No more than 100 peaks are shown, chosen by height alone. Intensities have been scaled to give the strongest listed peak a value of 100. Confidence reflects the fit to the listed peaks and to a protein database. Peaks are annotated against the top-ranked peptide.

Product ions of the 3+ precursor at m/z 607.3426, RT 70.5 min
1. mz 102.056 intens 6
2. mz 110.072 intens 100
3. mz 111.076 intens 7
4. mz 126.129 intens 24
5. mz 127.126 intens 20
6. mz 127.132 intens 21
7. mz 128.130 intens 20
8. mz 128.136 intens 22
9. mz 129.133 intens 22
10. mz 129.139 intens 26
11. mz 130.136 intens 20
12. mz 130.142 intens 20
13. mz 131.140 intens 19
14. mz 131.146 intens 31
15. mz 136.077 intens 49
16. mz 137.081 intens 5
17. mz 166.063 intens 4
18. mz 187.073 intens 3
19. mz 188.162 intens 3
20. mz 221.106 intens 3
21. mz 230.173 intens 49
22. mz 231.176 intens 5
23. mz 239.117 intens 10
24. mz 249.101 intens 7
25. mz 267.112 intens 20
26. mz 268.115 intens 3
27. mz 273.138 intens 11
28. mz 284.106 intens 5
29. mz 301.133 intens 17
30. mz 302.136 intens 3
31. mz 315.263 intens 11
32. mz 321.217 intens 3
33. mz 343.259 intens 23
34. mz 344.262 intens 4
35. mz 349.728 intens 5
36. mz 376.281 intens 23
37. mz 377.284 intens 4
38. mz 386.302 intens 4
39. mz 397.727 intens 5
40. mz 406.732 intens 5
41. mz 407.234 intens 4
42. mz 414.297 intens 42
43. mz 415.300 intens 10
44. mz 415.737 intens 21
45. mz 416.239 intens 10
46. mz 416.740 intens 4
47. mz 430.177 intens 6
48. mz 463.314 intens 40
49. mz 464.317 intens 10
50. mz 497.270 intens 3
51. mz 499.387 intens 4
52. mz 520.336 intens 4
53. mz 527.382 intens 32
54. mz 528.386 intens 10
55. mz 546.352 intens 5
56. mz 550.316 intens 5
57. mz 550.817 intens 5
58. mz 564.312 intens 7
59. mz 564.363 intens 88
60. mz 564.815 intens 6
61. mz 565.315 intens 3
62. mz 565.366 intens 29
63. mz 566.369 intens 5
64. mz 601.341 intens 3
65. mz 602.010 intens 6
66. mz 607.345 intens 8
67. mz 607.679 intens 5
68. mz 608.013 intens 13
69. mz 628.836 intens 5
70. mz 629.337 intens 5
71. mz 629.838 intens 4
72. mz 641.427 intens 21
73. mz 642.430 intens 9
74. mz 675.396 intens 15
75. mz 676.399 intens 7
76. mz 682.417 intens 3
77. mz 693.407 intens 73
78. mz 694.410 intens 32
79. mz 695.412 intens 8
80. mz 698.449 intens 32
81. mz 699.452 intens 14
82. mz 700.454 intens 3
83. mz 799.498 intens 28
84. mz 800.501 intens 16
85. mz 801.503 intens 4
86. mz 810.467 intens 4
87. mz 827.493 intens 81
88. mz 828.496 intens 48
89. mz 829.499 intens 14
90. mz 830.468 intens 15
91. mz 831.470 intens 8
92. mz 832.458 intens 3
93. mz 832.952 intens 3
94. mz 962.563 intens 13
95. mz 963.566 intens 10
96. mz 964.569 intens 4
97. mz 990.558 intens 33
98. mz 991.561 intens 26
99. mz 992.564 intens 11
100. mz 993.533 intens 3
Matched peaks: y1 (376.281) | y2 (463.314) | y3 (564.363) | y4 (693.407) | y5 (830.468) | y5++ (415.737) | y6 (993.533) | y6++ (497.270) | b1 (343.259) | b2 (414.297) | b3 (527.382) | b4 (641.427) | b5 (698.449) | b6 (827.493) | b7 (990.558) | b8++ (564.312) | b9++ (628.836) | y3-H2O (546.352) | y4-H2O (675.396) | y5-H2O++ (406.732) | b6-NH3 (810.467) | a1 (315.263) | a2 (386.302) | a3 (499.387) | a6 (799.498) | a7 (962.563) | parent-H2O+++ (601.341) | parent+++ (607.345) | int GE (187.073) | int HE-CO (239.117) | int HE-H2O (249.101) | int HE (267.112) | int YH-CO (273.138) | int YH (301.133) | int EYH (430.177) | imm(E) (102.056) | imm(H) (110.072) | imm(Y) (136.077) | cleaved tag (230.173) | reporter ion (126.129) | reporter ion (127.126) | reporter ion (127.132) | reporter ion (128.130) | reporter ion (128.136) | reporter ion (129.133) | reporter ion (129.139) | reporter ion (130.136) | reporter ion (130.142) | reporter ion (131.140) | reporter ion (131.146) | imm(H) M+1 (111.076) | imm(Y) M+1 (137.081) | cleaved tag M+1 (231.176) | int HE M+1 (268.115) | int YH M+1 (302.136) | b1 M+1 (344.262) | y1 M+1 (377.284) | y5-H2O++ M+1 (407.234) | b2 M+1 (415.300) | y5++ M+1 (416.239) | y5++ M+2 (416.740) | y2 M+1 (464.317) | b3 M+1 (528.386) | b8++ M+1 (564.815) | b8++ M+2 (565.315) | y3 M+1 (565.366) | y3 M+2 (566.369) | parent+++ M+1 (607.679) | b9++ M+1 (629.337) | b9++ M+2 (629.838) | b4 M+1 (642.430) | y4-H2O M+1 (676.399) | y4 M+1 (694.410) | y4 M+2 (695.412) | b5 M+1 (699.452) | b5 M+2 (700.454) | a6 M+1 (800.501) | a6 M+2 (801.503) | b6 M+1 (828.496) | b6 M+2 (829.499) | y5 M+1 (831.470) | a7 M+1 (963.566) | a7 M+2 (964.569) | b7 M+1 (991.561) | b7 M+2 (992.564)
Peptide call: (tmt)-LALNGEYHETSK(tmt) [0.99]
Calculated monoisotopic mass: 1818.9882 Da | Precursor error: +9.8 ppm | Matched intensity: 96% | Bond coverage: 11 of 11 | Taxon: Desulfitobacterium hafniense

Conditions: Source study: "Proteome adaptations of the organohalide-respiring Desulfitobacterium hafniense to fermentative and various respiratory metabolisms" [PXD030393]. The biological material was derived from Desulfitobacterium hafniense DCB-2. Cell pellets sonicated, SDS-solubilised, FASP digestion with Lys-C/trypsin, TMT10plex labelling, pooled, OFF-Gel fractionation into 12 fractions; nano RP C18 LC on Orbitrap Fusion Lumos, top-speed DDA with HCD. Sample conditions: strain: DCB-2; material: cells; extract: OFF-Gel peptide fraction; fraction: 05. Protease: trypsin. Instrument = Orbitrap Fusion Lumos; fragmentation = HCD.